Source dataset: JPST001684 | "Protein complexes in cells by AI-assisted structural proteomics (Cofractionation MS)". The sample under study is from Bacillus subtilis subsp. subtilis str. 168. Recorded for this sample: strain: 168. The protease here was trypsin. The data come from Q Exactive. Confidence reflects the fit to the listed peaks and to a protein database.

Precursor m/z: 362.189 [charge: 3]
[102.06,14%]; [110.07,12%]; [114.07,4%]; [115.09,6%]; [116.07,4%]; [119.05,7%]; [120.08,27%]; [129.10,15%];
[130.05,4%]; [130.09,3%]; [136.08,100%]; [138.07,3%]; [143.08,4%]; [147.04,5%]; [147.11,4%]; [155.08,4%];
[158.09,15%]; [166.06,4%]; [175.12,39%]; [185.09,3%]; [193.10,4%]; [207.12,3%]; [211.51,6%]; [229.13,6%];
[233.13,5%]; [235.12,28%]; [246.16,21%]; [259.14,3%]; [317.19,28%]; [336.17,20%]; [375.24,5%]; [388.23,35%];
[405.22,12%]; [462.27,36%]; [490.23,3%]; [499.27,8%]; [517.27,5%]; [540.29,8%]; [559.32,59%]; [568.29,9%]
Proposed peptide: PHLGYEAAAR
Estimated probability: 0.99
Bond coverage: 7 of 9 | Taxon: Bacillus subtilis | Cleavage: one end was not made by the enzyme | Residues the ladder does not order: P1-H2, L3-G4
Identified fragments:
[102.06,14%] = Imm-E; [110.07,12%] = Imm-H; [114.07,4%] = ?; [115.09,6%] = internal AA-CO; [116.07,4%] = ?; [119.05,7%] = ?; [120.08,27%] = ?; [129.10,15%] = ?;
[130.05,4%] = ?; [130.09,3%] = ?; [136.08,100%] = Imm-Y; [138.07,3%] = ?; [143.08,4%] = internal AA; [147.04,5%] = ?; [147.11,4%] = ?; [155.08,4%] = ?;
[158.09,15%] = y1-NH3; [166.06,4%] = ?; [175.12,39%] = y1; [185.09,3%] = ?; [193.10,4%] = ?; [207.12,3%] = a2; [211.51,6%] = ?; [229.13,6%] = y2-NH3;
[233.13,5%] = ?; [235.12,28%] = b2; [246.16,21%] = y2; [259.14,3%] = y5 2+; [317.19,28%] = y3; [336.17,20%] = ?; [375.24,5%] = ?; [388.23,35%] = y4;
[405.22,12%] = b4; [462.27,36%] = ?; [490.23,3%] = ?; [499.27,8%] = y5-H2O; [517.27,5%] = y5; [540.29,8%] = a5; [559.32,59%] = ?; [568.29,9%] = b5